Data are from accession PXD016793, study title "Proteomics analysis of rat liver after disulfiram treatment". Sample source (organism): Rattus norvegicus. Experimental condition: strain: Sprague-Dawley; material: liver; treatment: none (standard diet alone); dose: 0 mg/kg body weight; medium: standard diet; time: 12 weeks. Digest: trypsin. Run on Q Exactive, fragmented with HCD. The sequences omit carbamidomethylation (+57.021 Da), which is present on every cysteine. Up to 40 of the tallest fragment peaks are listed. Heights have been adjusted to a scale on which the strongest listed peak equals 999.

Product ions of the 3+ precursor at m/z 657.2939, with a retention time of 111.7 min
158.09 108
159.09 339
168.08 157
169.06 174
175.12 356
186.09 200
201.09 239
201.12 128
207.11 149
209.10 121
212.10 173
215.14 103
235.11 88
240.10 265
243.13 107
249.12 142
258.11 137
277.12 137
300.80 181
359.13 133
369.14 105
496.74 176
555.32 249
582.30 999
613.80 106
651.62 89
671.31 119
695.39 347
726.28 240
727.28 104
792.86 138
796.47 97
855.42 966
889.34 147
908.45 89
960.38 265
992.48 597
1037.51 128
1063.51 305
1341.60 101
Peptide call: QGAEGWDYAHCLPYFR
Conf.: 0.99
Next best: none close
PTMs: only the fixed ones; Calculated monoisotopic mass: 1968.8577 Da; Precursor error: +1.1 ppm; Bond coverage: 10 of 15; Species: Rattus norvegicus; Observed mass: 1968.860 Da
Explained peaks:
158.09 108 a2
159.09 339 imm(W)
168.08 157 b2-H2O
169.06 174 b2-NH3
175.12 356 y1
186.09 200 b2
201.09 239 int. AE
201.12 128 ?
207.11 149 int. YA-CO
209.10 121 int. AH
212.10 173 ?
215.14 103 ?
235.11 88 int. YA
240.10 265 b3-NH3
243.13 107 ?
249.12 142 ?
258.11 137 int. GAE
277.12 137 ?
300.80 181 ?
359.13 133 int. GWD
369.14 105 b4-NH3
496.74 176 y7²⁺
555.32 249 ?
582.30 999 y4
613.80 106 y9²⁺
651.62 89 ?
671.31 119 y10²⁺
695.39 347 y5
726.28 240 b7-H2O
727.28 104 b7-NH3
792.86 138 y12²⁺
796.47 97 ?
855.42 966 y6
889.34 147 b8-H2O
908.45 89 ?
960.38 265 b9-H2O
992.48 597 y7
1037.51 128 ?
1063.51 305 y8
1341.60 101 y10